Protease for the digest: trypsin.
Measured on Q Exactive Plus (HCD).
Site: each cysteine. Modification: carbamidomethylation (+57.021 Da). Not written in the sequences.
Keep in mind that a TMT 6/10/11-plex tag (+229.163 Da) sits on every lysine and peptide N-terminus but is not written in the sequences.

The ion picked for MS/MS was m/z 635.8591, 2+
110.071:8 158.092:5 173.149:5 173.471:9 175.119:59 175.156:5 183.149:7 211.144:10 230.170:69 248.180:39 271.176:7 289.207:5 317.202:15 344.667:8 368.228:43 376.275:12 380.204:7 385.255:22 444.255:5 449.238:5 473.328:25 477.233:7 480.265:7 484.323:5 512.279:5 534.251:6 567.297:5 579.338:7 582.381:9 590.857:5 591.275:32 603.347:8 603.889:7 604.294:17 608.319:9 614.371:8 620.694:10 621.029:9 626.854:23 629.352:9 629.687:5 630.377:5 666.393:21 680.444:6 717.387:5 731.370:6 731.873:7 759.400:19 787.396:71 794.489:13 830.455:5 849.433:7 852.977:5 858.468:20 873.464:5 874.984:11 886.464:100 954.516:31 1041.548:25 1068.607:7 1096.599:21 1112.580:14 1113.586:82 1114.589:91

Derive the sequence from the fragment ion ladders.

The precursor ion (m/z 635.8591, charge 2+) has a neutral mass of 1269.704 Da.

y-ion series, C-terminus onward, starting at 19.018 (water plus a proton):
y1 175.119: +156.101 = R
y3 385.255: +210.136 = a gap that fits L/I + P (order open)
y4 484.323: +99.068 = V
y6 680.444: +196.121 = a gap that fits P + V (order open)
y 794.489: +114.045 = possibly N, or G + G
y 954.516: +160.027 = C(+57.02)
Difference between MH+ and the last y ion: 316.19 = S with the terminal +229.16

Beginning at a proton (1.007), read the b ions from the N-terminus:
b1 317.202: +316.195 = S with the terminal +229.16
b2 477.233: +160.031 = C(+57.02)
b3 534.251: +57.018 = G
b4 591.275: +57.024 = G
b6 787.396: +196.121 = a gap that fits P + V (order open)
b7 886.464: +99.068 = V
b9 1096.599: +210.135 = a gap that fits L/I + P (order open)
Taking water and the last b ion from MH+ leaves 156.10 = R

Sequence with mass gaps: SCGG[gap 196.121]V[gap 210.135]R.

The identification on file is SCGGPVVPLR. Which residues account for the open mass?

The gap of 196.121 is PV, calculated 196.121.
The gap of 210.135 is PL, calculated 210.137.
Peptide mass: 1269.707 Da (calculated).

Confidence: 0.99
Assigned peaks: b7 = 886.464 | b6 = 787.396 | tag ion = 230.170 | y1 = 175.119 | y3-NH3 = 368.228 | b4 = 591.275 | y9 = 954.516 | precursor-H2O²⁺ = 626.854 | y3 = 385.255 | b9 = 1096.599 | a7 = 858.468 | a6 = 759.400 | b1 = 317.202 | y8 = 794.489 | int(PL) = 211.144 | int(PL-CO) = 183.149 | y2-NH3 = 271.176 | a9 = 1068.607 | b2 = 477.233 | y6 = 680.444 | b3 = 534.251 | a1 = 289.207 | a2 = 449.238 | y4 = 484.323 | y1-NH3 = 158.092